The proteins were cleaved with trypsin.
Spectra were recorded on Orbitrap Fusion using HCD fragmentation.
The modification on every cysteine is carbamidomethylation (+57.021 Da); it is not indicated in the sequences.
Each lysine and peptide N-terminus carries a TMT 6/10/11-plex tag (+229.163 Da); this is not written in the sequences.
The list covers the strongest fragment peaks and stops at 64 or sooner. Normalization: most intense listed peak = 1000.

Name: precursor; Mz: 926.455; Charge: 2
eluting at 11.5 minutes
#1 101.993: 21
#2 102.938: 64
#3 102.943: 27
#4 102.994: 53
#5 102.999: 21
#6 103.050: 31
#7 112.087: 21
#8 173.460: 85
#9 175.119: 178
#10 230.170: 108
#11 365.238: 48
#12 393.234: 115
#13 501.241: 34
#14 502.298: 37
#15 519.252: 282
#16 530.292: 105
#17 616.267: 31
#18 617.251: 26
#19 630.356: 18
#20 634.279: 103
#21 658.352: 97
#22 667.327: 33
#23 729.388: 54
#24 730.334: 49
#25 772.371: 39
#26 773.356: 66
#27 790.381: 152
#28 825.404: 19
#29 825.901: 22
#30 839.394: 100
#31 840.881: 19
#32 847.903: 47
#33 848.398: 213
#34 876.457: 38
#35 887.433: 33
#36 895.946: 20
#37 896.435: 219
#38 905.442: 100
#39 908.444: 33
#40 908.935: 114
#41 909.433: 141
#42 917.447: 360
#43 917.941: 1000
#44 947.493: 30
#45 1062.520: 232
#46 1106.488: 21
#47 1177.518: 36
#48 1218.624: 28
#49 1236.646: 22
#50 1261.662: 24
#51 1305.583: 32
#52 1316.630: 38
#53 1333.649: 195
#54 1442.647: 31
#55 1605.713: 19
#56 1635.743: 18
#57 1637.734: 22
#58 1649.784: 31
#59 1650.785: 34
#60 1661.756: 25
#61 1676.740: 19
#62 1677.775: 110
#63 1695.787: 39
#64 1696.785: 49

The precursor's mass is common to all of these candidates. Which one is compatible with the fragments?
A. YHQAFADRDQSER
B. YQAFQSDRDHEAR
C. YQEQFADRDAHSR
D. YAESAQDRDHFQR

YHQAFADRDQSER, labeled A. Matching the b and y ions to the spectrum gives 17 for A, 5 for B, 5 for C and 5 for D.

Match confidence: near certain
Peaks accounted for: 112.087 is immonium R-17, 175.119 is y1, 230.170 is tag ion, 365.238 is a1, 393.234 is b1, 501.241 is y4-18, 502.298 is a2, 519.252 is y4, 530.292 is b2, 616.267 is y5-18, 617.251 is y5-17, 630.356 is a3, 634.279 is y5, 658.352 is b3, 667.327 is b9^2, 729.388 is b4, 730.334 is y12^2, 772.371 is y6-18, 773.356 is y6-17, 790.381 is y6, 839.394 is b12^2, 876.457 is b5, 917.447 is precursor-18^2, 917.941 is precursor-17^2, 947.493 is b6, 1062.520 is b7, 1106.488 is y9-17, 1177.518 is y10-17, 1218.624 is b8, 1305.583 is y11-17, 1316.630 is b9-17, 1333.649 is b9, 1442.647 is y12-17, 1649.784 is a12, 1650.785 is a12 M+1, 1677.775 is b12